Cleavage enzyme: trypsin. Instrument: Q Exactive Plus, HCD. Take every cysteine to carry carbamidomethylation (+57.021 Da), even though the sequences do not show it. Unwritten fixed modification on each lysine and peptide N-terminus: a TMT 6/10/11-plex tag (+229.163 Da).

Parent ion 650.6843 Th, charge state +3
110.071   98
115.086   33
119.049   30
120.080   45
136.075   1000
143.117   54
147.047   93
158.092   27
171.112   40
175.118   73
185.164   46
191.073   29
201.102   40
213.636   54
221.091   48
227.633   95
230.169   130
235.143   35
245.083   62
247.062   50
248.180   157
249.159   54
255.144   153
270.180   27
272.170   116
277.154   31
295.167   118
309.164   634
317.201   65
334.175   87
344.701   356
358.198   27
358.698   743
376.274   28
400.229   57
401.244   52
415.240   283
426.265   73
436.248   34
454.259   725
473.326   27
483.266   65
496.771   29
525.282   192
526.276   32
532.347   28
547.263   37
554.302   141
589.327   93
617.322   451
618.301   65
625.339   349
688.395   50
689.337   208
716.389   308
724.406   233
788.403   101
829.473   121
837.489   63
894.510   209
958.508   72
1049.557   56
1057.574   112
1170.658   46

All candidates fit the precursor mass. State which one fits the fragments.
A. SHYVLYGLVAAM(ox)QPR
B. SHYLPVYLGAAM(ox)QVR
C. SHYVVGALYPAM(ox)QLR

The answer is A.

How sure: 0.99
Assignments: 110.071 imm. H, 136.075 imm. Y, 143.117 int GL-CO, 158.092 y1-NH3, 171.112 int GL, 175.118 y1, 221.091 int YG, 227.633 b2++, 230.169 cleaved tag, 249.159 int LY-CO, 255.144 y2-NH3, 270.180 int GLV, 272.170 y2, 277.154 int LY, 309.164 b3++, 317.201 b1, 334.175 int LYG, 358.698 b4++, 400.229 y3, 415.240 b5++, 426.265 a2, 436.248 b2-H2O, 454.259 b2, 483.266 y4-CH4SO, 496.771 b6++, 525.282 b7++, 547.263 y4, 554.302 y5-CH4SO, 589.327 a3, 617.322 b3, 618.301 y5, 625.339 y6-CH4SO, 688.395 a4, 689.337 y6, 716.389 b4, 724.406 y7-CH4SO, 788.403 y7, 829.473 b5, 837.489 y8-CH4SO, 894.510 y9-CH4SO, 958.508 y9, 1049.557 b7, 1057.574 y10-CH4SO, 1170.658 y11-CH4SO